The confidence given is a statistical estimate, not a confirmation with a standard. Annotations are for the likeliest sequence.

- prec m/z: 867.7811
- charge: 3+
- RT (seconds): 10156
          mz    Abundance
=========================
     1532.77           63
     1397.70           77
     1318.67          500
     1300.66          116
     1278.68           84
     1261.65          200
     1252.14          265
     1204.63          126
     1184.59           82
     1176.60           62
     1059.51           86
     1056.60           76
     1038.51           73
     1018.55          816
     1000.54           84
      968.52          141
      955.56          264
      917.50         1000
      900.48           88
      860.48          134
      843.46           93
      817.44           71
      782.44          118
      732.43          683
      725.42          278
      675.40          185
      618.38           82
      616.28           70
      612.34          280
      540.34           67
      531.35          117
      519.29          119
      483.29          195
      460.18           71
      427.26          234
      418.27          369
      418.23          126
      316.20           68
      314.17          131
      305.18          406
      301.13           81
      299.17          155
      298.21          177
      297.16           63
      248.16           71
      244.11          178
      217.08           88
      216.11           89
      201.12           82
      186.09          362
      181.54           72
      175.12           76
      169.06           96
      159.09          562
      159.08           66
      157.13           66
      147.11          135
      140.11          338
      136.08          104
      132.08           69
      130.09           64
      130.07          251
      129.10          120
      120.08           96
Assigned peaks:
y1 147.11
y2 248.16
y3 305.18
y4 418.27
y5 531.35
y6 618.38
y7 675.40
y8 732.43
y9 860.48
y10 917.50
y11 1018.55
y12 1204.63
y13 1261.65
y14 1318.67
y16 1532.77
b2 186.09
b3 299.17
b4 483.29
b5 612.34
b6 725.42
b7 782.44
b8 968.52
b10 1184.59
b13 1397.70
y1-18 129.10
y1-17 130.09
y4-17^2 201.12
y9-17 843.46
y10-17 900.48
y11-18 1000.54
y14-18 1300.66
b2-17 169.06
TG internal 159.08
GW-28 internal 216.11
TD internal 217.08
GW internal 244.11
IK(+56.03) internal 298.21
GGW internal 301.13
K(+56.03)E internal 314.17
IK(+56.03)E internal 427.26
GWTD internal 460.18
IK(+56.03)EI internal 540.34
imm(W) 159.09
Leading candidate: GQIK(+56.03)EIGWTDVGGWTGQGGSILGTK [0.90]
Molecular formula: C116H181N31O37
Calculated mass: 2600.3235 Da
Bond coverage: 23 of 24
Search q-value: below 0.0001
Protein match: ATP-dependent 6-phosphofructokinase, platelet type (PFKP, Q01813)
Organism: Homo sapiens
Neutral mass: 2600.321 Da

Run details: The study's record names Escherichia coli and Homo sapiens. The sample: strain: A549; material: cells; treatment: no fixation; dose: 1 mM labeling reagent; time: 30 min labeling; medium: Ham's F-12K with 10% FBS. Protease for the digest: trypsin. MS/MS on Orbitrap Eclipse, fragmentation by HCD.